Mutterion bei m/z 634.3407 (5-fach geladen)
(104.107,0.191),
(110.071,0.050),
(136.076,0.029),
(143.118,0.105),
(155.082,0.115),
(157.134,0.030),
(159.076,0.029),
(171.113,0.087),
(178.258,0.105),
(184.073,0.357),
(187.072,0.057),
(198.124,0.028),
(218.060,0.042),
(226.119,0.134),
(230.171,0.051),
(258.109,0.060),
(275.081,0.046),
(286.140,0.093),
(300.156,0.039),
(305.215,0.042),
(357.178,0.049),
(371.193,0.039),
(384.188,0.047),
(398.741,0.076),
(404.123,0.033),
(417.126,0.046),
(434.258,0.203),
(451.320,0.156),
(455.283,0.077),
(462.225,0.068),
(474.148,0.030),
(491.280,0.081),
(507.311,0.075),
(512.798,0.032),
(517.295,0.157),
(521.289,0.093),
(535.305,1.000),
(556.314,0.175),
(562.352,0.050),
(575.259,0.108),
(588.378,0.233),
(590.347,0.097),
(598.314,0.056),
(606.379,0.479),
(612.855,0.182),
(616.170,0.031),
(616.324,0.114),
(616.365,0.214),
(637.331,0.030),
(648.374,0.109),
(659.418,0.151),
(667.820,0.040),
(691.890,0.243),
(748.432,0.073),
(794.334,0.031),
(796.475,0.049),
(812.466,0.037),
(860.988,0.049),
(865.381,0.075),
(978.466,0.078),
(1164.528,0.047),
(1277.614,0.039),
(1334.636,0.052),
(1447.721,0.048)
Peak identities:
451.320: y1
588.378: y2
659.418: y3
796.475: y4
398.741: y4²⁺
455.283: y5²⁺
512.798: y6²⁺
556.314: y7²⁺
612.855: y8²⁺
648.374: y9²⁺
691.890: y10²⁺
748.432: y11²⁺
812.466: y13²⁺
860.988: y14²⁺
171.113: b2
286.140: b3
357.178: b4
1334.636: b14
667.820: b14²⁺
1447.721: b15
637.331: b7-H2O
143.118: a2
226.119: internal PGA
258.109: internal ADA
300.156: internal DAL
371.193: internal ADAL
110.071: Imm-H
305.215: intact tag
Rank 1: VADALANAAGHLDDLPGALSALSDLHAHK(+304.21)
Estimated confidence: 99%
Molecular formula: C132[13C]7H224N38[15N]2O44 | Precursor error: -0.8 ppm | Backbone bonds with an ion: 17 of 28 | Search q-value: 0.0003 | Neutral mass: 3166.667 Da | Order not fixed by the main ion series: V1-A2, L5-D14, G17-A18

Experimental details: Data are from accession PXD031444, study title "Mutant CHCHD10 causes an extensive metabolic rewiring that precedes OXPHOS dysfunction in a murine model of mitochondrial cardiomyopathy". The sample material stems from Mus musculus. Recorded for this sample: material: heart. Protease for the digest: trypsin. Spectra were acquired by HCD fragmentation; the instrument was Orbitrap Fusion Lumos.